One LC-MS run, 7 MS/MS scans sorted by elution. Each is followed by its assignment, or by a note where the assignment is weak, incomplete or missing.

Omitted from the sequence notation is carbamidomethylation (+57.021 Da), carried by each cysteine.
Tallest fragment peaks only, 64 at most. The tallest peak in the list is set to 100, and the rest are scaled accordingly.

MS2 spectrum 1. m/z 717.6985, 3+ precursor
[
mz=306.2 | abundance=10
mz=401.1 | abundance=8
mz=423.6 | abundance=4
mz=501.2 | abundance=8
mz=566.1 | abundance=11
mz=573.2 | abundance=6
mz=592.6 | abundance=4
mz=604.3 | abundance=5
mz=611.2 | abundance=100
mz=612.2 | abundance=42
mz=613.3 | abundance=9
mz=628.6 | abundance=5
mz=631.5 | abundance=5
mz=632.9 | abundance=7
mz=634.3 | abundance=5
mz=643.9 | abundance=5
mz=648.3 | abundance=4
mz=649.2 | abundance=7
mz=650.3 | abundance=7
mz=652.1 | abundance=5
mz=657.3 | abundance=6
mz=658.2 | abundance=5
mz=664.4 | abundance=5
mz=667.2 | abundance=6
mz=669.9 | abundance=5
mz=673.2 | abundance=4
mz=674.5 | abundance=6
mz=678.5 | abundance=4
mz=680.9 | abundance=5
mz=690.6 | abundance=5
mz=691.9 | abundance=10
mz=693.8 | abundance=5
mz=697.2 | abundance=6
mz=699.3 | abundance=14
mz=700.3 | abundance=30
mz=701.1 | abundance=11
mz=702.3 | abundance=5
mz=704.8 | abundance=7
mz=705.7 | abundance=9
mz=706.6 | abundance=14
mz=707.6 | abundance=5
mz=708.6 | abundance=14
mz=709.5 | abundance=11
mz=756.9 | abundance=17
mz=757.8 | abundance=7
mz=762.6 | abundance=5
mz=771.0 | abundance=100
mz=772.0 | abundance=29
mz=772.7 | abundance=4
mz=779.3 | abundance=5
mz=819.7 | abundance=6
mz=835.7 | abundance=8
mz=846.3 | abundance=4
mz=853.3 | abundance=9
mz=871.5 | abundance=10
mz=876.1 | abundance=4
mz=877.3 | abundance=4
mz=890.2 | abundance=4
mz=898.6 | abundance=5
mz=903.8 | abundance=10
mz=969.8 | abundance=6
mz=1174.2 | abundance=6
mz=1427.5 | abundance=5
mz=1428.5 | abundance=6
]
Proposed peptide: IYELMDRVDEYIPIPER [low]
Measured neutral mass: 2150.074 Da
Marked peaks: 771.0 [b12^2], 611.2 [y5], 612.2 [y5 13C], 566.1 [y9^2], 306.2 [y5^2], 705.7 [b11-H2O^2 or b11-NH3^2], 401.1 [y3], 650.3 [b5], 632.9 [b10^2], 1427.5 [b11], 693.8 [y11^2], 876.1 [b14^2]

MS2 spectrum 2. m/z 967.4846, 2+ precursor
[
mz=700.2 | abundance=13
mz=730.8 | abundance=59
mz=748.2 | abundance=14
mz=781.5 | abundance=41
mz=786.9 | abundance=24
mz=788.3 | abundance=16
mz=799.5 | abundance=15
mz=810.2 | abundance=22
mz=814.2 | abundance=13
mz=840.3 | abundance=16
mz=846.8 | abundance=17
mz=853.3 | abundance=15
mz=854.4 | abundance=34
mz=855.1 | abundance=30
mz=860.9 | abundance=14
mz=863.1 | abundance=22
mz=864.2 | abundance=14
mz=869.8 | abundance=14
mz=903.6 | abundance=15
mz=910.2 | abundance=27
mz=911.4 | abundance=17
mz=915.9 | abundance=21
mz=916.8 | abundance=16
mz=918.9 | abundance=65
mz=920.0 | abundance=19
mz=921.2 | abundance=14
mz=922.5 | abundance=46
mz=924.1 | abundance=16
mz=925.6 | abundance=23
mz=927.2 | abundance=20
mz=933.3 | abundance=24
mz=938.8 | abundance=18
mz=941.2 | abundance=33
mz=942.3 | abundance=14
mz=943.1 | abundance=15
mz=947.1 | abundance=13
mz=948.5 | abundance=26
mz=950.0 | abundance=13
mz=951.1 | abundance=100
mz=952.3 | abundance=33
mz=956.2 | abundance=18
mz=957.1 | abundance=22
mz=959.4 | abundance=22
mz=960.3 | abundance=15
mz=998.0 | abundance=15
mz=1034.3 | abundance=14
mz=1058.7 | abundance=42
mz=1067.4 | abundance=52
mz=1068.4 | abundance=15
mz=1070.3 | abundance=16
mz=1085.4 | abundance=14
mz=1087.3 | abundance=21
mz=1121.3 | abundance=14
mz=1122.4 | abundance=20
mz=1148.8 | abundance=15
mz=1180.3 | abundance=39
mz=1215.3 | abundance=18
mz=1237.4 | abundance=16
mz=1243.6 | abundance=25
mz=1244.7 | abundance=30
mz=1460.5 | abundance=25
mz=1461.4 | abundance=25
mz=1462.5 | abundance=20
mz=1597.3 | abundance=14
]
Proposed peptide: none found
Measured neutral mass: 1932.955 Da

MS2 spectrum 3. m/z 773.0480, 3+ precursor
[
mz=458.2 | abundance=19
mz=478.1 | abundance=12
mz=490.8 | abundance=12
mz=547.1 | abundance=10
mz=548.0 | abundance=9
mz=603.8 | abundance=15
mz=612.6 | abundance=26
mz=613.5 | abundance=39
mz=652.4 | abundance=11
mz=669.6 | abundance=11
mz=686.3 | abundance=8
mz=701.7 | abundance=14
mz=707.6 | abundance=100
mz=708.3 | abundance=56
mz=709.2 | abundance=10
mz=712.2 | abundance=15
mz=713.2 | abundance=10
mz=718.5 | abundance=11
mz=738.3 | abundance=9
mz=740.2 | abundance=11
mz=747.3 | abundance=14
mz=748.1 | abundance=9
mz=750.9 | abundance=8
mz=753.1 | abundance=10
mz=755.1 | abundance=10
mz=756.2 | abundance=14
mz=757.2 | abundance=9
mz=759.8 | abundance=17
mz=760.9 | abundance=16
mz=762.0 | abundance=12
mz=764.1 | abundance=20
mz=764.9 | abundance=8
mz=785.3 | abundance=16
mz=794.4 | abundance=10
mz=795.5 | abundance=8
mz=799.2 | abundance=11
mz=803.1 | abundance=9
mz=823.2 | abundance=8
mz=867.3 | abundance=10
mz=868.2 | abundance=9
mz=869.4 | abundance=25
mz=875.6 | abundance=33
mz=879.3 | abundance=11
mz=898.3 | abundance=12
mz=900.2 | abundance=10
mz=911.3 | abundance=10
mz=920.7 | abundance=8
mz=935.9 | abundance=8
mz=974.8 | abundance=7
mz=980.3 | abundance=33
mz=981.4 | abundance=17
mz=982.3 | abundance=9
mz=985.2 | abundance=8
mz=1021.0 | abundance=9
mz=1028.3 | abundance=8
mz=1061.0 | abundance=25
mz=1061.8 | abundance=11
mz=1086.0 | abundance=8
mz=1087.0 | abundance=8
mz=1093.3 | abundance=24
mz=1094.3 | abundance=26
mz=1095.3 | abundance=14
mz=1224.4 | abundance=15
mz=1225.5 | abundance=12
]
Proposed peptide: LAM[+15.9949]QEFMILPVGATSFSEAMK [low]; or LAMQEFM[+15.9949]ILPVGATSFSEAMK [very low]
The site of the modification is ambiguous.
Measured neutral mass: 2316.122 Da
Marked peaks for the first candidate: 708.3 [a6], 980.3 [b8], 612.6 [y12^2], 1093.3 [b9], 759.8 [b14^2], 981.4 [b8 13C], 1224.4 [y12], 712.2 [y6], 1225.5 [y12 13C], 478.1 [y4], 799.2 [y7], 669.6 [y13^2], 547.1 [y5-H2O or b9^2], 867.3 [b7], 900.2 [y8], 1028.3 [y10], 1086.0 [b20^2]

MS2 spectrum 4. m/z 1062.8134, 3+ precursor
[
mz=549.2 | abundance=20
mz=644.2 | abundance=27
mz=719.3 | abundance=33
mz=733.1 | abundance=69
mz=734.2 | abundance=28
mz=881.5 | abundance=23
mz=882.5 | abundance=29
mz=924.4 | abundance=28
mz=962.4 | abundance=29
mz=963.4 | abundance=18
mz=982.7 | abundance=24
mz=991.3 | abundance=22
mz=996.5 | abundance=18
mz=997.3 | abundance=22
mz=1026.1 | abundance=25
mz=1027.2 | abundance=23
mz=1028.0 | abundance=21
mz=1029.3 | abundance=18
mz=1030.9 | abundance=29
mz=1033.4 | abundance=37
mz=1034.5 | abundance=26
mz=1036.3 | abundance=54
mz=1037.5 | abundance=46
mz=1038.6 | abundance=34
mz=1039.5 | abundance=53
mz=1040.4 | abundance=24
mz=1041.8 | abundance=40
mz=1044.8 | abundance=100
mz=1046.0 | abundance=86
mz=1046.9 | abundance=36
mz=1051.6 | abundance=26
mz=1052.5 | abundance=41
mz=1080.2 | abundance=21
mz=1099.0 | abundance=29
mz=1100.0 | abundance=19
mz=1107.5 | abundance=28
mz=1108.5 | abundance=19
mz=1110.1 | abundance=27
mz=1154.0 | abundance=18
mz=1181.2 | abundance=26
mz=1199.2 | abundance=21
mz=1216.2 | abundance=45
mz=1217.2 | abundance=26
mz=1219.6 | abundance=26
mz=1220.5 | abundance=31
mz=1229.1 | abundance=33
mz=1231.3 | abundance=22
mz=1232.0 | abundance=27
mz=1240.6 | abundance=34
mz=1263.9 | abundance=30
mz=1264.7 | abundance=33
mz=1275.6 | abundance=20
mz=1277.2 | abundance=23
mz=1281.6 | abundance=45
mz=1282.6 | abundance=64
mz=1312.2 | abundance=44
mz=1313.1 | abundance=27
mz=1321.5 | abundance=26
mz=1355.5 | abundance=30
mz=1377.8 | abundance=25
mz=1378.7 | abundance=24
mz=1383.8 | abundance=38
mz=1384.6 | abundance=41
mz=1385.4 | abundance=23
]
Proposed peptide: YADAGFTTFDM[+15.9949]ADHYGPAEDLYGIFINR [high]
Mods: oxidation on M11; Chemical formula: C145H200N34O46S; Bond coverage: 9 of 27; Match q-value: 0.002; Measured neutral mass: 3185.418 Da
Marked peaks: 733.1 [y13^2], 1281.6 [y22^2], 1383.8 [y24^2], 719.3 [y6], 1355.5 [y23^2], 882.5 [y7], 1107.5 [y19^2], 881.5 [b16-H2O^2], 1231.3 [y21^2], 549.2 [y4]

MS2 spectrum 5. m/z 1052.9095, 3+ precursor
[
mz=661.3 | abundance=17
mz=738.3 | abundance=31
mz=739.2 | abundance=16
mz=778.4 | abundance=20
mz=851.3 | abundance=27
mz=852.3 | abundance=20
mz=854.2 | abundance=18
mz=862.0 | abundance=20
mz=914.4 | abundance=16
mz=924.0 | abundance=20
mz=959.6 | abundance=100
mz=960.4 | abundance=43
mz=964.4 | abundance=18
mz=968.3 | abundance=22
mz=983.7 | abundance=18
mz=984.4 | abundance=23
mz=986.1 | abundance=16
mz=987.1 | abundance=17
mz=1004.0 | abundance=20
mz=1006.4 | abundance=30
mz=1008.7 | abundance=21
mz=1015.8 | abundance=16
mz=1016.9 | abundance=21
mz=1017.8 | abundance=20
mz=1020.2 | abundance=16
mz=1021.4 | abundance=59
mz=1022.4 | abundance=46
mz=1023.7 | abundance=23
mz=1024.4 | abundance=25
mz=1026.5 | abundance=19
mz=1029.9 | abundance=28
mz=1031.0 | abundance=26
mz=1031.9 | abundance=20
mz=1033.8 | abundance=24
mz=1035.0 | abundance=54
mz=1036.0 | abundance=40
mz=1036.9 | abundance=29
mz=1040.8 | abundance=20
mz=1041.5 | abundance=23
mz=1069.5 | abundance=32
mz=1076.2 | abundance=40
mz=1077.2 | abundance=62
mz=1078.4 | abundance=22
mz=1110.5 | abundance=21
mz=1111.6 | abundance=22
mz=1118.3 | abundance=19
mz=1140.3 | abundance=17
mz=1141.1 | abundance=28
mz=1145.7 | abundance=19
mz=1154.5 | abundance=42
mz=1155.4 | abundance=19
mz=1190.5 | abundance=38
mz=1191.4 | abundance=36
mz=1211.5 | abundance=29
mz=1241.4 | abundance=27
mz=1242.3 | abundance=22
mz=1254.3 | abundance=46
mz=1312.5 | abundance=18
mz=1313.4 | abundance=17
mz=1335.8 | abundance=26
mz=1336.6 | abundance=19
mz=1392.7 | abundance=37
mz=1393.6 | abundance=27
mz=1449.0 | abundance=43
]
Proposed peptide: KKFETLSYLPELSETSLLAEVQYLLNK [high]
Mods: none; Chemical formula: C146H234N32O45; Bond coverage: 11 of 26; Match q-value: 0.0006; Measured neutral mass: 3155.707 Da
Marked peaks: 1077.2 [y9], 1254.3 [b22^2], 1449.0 [b25^2], 1076.2 [b19^2], 1190.5 [y10], 1191.4 [y10 13C], 1006.4 [y8], 1335.8 [b23^2], 1024.4 [y18^2], 1078.4 [y9 13C], 1110.5 [b9], 1040.8 [b18^2], 778.4 [y6], 1312.5 [y23^2], 854.2 [y15^2], 1140.3 [b20^2]

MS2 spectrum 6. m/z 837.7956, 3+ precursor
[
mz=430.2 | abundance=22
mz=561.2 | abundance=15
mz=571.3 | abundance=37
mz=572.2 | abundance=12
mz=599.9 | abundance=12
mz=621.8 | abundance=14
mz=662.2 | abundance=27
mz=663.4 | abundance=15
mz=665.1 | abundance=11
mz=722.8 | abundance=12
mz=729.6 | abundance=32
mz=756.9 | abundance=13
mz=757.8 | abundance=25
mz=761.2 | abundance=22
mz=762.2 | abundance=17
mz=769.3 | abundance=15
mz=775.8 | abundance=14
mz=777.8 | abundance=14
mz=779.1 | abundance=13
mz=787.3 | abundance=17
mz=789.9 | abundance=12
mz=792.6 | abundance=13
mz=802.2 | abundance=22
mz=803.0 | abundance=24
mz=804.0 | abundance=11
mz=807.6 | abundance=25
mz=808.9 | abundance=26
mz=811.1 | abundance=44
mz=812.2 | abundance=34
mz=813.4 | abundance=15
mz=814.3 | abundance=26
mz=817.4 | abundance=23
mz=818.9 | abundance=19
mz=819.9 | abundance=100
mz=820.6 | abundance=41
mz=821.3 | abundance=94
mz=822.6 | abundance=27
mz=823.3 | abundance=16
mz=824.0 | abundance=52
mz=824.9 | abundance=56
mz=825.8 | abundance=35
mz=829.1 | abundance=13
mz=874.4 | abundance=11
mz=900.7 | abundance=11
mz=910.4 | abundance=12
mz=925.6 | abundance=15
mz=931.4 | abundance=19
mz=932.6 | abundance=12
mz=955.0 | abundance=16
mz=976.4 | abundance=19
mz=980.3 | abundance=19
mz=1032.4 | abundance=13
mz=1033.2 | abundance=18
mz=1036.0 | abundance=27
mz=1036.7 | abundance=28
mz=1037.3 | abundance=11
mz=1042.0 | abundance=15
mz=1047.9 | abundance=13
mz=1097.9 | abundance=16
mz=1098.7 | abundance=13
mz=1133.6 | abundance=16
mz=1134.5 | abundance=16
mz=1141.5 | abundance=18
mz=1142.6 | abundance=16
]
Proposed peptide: ASIGPETTALIMGAGPIGLVTMLAAR [high]
Mods: none; Chemical formula: C110H191N29O33S2; Bond coverage: 12 of 25; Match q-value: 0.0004; Measured neutral mass: 2510.365 Da
Marked peaks: 819.9 [b18^2], 571.3 [y11^2], 729.6 [y15^2], 662.2 [y6], 761.2 [y7], 430.2 [y4], 931.4 [y9], 1141.5 [y11], 1133.6 [b24^2], 1097.9 [b23^2], 1142.6 [y11 13C], 561.2 [y5], 925.6 [b20^2], 663.4 [y6 13C], 621.8 [b13^2], 599.9 [y12^2], 874.4 [y8]

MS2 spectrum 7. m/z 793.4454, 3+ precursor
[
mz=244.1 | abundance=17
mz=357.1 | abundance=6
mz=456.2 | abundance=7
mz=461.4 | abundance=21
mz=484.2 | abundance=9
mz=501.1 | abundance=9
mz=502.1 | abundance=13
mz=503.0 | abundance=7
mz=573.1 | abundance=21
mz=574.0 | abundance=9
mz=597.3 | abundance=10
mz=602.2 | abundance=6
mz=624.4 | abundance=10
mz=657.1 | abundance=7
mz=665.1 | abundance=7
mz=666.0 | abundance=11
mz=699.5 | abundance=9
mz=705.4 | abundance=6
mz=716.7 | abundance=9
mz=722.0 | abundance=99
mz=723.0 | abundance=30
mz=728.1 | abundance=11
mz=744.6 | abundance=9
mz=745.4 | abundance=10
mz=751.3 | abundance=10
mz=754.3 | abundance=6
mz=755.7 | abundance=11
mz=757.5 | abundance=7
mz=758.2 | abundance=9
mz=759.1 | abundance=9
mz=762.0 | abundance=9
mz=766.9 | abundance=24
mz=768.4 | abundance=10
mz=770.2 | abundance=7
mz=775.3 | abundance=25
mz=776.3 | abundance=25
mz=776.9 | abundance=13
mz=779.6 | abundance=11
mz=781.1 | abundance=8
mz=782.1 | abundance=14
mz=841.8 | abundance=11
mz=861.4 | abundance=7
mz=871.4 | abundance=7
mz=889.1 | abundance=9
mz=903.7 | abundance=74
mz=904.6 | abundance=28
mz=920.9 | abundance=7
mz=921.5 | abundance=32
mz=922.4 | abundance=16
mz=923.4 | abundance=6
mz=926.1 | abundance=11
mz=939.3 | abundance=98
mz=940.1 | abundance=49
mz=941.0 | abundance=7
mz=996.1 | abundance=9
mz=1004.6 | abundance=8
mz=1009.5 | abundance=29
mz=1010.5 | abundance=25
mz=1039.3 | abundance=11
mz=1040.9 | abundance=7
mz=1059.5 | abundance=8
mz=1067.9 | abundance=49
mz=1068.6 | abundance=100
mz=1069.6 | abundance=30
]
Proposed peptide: DADSIAPAIQGADVLIILTSAVPK [high]
Mods: none; Chemical formula: C106H180N26O35; Bond coverage: 6 of 23; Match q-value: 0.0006; Measured neutral mass: 2377.314 Da
Marked peaks: 1068.6 [b22^2], 939.3 [y19^2 or b19^2], 903.7 [y18^2], 1009.5 [b21-H2O^2], 776.3 [b16^2], 766.9 [b16-H2O^2], 573.1 [b6], 244.1 [y2], 502.1 [b5], 1039.3 [b11 or y21^2], 889.1 [b18^2], 501.1 [y5], 484.2 [y5-NH3 or b5-H2O], 574.0 [b6 13C], 602.2 [y6]

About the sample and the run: Digestion: trypsin. Ion dissociation was performed by CID. Fragment m/z values are accurate only to about 0.5.